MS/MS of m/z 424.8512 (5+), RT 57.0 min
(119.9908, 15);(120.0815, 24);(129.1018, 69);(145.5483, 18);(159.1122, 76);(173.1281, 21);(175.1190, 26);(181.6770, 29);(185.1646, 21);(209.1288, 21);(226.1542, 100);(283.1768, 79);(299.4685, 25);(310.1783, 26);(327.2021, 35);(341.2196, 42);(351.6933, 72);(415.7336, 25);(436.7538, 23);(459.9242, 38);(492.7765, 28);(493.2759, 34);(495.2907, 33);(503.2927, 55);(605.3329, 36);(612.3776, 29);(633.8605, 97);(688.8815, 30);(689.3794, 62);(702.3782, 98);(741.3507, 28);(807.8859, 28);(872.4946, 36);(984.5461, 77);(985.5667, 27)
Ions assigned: {"y1": 175.1190, "y5": 605.3329, "y6": 702.3782, "y6 2+": 351.6933, "y9": 984.5461, "y9 2+": 492.7765, "y12 2+": 633.8605, "y14 3+": 503.2927, "b2": 226.1542, "b3": 327.2021, "b6": 612.3776, "y13-H2O 2+": 688.8815, "y13-NH3 2+": 689.3794, "b2-NH3": 209.1288, "b3-NH3": 310.1783, "b5-H2O": 495.2907, "GPK internal": 283.1768, "VIQ internal": 341.2196, "y9 2+ isotope": 493.2759}
Peptide: KPTVSVIQGPKPGKPTDLTR isolated at M+1
Estimated confidence: good
PTMs: none | Elemental formula: C94H163N27O28 | Monoisotopic mass: 2118.2161 Da | Matched intensity: 66% | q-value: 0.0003 | Measured neutral mass: 2119.220 Da (M+1 peak)

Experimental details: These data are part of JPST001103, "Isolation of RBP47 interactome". Biological source: Arabidopsis thaliana. Experimental condition: material: leaf; extract: anti-GFP immunoprecipitate, on-bead tryptic digest. Peptides were produced with trypsin as the protease. For these measurements the instrument was LTQ Orbitrap.